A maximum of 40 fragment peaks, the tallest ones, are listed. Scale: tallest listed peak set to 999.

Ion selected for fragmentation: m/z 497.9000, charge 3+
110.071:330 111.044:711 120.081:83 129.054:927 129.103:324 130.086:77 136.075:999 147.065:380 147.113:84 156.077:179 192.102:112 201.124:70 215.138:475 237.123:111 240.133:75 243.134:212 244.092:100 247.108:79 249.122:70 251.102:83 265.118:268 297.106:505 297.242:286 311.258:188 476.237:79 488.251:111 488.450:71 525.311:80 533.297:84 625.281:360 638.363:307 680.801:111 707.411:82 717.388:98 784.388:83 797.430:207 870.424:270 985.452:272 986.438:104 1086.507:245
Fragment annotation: 147.113 -> y1 +K; 533.297 -> y4 +EEK; 870.424 -> y7 +SSY; 985.452 -> y8 +D; 1086.507 -> y9 +T; 625.281 -> y10^2 +Y; 243.134 -> b2 +LE; 129.103 -> y1-H2O; 130.086 -> y1-NH3; 680.801 -> y11-H2O^2; 215.138 -> a2; 136.075 -> imm Y
Interpretation: LEYTDSSYEEKK, 99%
Mods: none | Chemical formula: C65H98N14O26 | Share of listed intensity explained: 38% | Cleavages seen: 6 of 11 | Precursor neutral mass: 1490.678 Da

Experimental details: The sample was prepared from Homo sapiens. Fragmentation type: HCD.